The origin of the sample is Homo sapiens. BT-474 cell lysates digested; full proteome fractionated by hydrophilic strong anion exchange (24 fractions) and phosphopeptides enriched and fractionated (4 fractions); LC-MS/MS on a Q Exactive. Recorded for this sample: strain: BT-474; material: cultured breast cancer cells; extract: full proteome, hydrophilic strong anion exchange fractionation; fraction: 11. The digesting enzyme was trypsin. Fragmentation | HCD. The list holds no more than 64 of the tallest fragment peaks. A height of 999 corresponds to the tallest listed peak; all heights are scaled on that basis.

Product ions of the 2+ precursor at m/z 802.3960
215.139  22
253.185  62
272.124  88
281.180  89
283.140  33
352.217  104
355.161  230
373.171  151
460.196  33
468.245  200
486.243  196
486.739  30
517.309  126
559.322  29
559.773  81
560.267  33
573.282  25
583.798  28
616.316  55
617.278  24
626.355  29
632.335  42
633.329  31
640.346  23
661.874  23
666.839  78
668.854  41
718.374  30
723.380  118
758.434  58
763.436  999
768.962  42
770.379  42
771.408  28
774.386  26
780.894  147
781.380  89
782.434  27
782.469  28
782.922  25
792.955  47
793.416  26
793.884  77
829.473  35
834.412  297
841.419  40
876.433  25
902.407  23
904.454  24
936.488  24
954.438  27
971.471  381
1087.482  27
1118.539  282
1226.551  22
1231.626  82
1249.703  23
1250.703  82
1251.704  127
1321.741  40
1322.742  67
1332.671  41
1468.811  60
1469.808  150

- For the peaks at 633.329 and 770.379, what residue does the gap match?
  Gap 137.050: histidine (H), residue mass 137.059.

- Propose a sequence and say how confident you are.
  1) (carb)-DITLFHAMDTLQR (99%)

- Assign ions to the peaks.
  215.139: int. IT | 272.124: b2 | 355.161: b3-H2O | 373.171: b3 | 468.245: b4-H2O | 486.243: y8++ | 486.739: b8++ | 517.309: y4 | 559.773: y9++ | 616.316: y10++ | 632.335: y5 | 633.329: b5 | 666.839: y11++ | 723.380: y12++ | 770.379: b6 | 793.884: precursor-NH3++ | 834.412: y7 | 841.419: b7 | 971.471: y8 | 1087.482: b9 | 1118.539: y9 | 1231.626: y10 | 1332.671: y11

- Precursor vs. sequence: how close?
  The theoretical value, m/z 802.3985, yields a relative error of -3.1 ppm.